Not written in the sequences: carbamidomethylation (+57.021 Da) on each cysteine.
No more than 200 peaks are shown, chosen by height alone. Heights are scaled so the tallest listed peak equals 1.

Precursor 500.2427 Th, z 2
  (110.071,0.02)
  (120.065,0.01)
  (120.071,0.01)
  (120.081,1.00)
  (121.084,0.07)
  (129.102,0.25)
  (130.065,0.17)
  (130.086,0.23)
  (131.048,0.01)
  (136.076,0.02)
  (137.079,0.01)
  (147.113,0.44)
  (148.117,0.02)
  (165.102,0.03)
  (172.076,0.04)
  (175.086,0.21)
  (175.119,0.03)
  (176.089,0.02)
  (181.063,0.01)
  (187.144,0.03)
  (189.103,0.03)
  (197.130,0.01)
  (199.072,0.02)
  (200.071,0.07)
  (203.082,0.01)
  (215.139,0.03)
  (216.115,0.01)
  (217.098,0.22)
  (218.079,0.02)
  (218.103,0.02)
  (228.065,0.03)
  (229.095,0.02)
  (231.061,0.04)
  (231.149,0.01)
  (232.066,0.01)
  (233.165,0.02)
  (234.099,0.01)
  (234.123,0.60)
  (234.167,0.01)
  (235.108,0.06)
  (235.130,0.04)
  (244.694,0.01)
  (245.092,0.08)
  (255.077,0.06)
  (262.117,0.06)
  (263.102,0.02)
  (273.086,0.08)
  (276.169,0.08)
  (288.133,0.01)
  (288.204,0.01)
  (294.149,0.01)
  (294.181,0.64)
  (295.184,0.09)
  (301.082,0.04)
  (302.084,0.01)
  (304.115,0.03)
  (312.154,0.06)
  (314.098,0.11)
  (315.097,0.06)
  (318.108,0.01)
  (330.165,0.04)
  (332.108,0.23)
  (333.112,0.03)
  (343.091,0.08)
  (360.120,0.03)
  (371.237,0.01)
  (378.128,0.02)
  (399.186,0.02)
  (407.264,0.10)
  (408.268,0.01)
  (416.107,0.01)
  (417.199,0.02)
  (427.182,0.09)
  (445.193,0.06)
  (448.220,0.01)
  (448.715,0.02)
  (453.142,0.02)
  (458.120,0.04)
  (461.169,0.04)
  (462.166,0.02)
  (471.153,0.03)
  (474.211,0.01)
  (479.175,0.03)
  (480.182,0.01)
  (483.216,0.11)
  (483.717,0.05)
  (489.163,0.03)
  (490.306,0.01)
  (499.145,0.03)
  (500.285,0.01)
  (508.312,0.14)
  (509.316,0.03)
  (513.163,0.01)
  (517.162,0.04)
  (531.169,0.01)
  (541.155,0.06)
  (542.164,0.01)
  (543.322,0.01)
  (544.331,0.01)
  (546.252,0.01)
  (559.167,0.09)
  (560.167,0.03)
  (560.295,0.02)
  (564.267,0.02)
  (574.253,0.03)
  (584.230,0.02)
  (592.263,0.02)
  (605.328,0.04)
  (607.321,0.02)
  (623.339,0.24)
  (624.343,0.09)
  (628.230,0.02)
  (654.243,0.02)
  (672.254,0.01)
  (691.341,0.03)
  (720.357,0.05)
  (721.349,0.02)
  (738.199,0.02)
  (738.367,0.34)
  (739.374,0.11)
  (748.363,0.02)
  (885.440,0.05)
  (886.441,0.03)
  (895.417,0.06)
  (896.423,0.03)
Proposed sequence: NFDDTIFK
Confidence: 0.99
Mods: none; Formula: C46H66N10O15; Bonds covered: 7 of 7; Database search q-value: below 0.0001; Neutral mass: 998.471 Da; Stretches of unproven order: none
Peak labels:
147.113  y1
294.181  y2
407.264  y3
508.312  y4
623.339  y5
738.367  y6
885.440  y7
262.117  b2
129.102  y1-H2O
130.086  y1-NH3
276.169  y2-H2O
490.306  y4-H2O
605.328  y5-H2O
720.357  y6-H2O
245.092  b2-NH3
360.120  b3-NH3
234.123  a2
187.144  int(TI-CO)
197.130  int(TI-H2O)
215.139  int(TI)
231.061  int(DD)
235.108  int(FD-CO)
263.102  int(FD)
312.154  int(DTI-H2O)
314.098  int(DDT-H2O)
330.165  int(DTI)
332.108  int(DDT)
378.128  int(FDD)
445.193  int(DDTI)
479.175  int(FDDT)
120.081  imm. F
121.084  imm. F iso1
148.117  y1 iso1
232.066  int(DD) iso1
295.184  y2 iso1
333.112  int(DDT) iso1
408.268  y3 iso1
480.182  int(FDDT) iso1
509.316  y4 iso1
624.343  y5 iso1
739.374  y6 iso1
886.441  y7 iso1

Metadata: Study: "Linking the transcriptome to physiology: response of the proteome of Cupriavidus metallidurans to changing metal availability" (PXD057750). Sample source (organism): Cupriavidus metallidurans CH34. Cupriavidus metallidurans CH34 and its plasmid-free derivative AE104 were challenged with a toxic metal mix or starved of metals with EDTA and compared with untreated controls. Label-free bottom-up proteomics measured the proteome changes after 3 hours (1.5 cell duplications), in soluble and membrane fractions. Conditions of this sample: medium: Tris-buffered mineral salt medium with sodium gluconate. Cleaved with trypsin. Fragment spectra were generated by HCD and measured on Orbitrap Exploris 480.